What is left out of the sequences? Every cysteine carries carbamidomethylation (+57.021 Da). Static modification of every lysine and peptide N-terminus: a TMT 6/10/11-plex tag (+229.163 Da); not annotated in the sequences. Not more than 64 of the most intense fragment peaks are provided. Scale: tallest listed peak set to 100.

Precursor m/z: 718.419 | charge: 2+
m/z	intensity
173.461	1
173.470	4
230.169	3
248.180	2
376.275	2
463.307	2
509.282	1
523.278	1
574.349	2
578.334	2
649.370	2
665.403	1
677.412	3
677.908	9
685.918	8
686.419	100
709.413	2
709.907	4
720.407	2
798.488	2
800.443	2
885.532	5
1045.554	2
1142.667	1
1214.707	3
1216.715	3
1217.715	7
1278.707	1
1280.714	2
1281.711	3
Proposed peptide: STRPEIM[+15.9949]K - highly likely, 90%
Mods: oxidation on M7
Calculated mass: 1434.8270 Da
Matched intensity: 64%
Backbone bonds with an ion: 3 of 7
Protein match: NAD(P)H-dependent D-xylose reductase-like protein (CTHT_0056950, G0SCE7)
Position in protein: 275-282
Protein's organism: Chaetomium thermophilum
Neutral mass: 1434.823 Da
Peak identities: 376.275 is y1, 574.349 is b3, 800.443 is b5, 798.488 is y5-CH4SO, 686.419 is precursor-CH4SO++, 709.413 is precursor-H2O++, 709.907 is precursor-NH3++, 230.169 is intact tag

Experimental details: Derived from Thermochaetoides thermophila. Recorded for this sample: strain: CGMCC 3.17990; material: mycelium; medium: CCM medium; time: 3 days growth; temperature: 30, 50 and 55 °C mixed in one TMT set; fraction: 10. Digestion enzyme: trypsin. Mass spectrometer: Q Exactive Plus. Fragmentation method: HCD.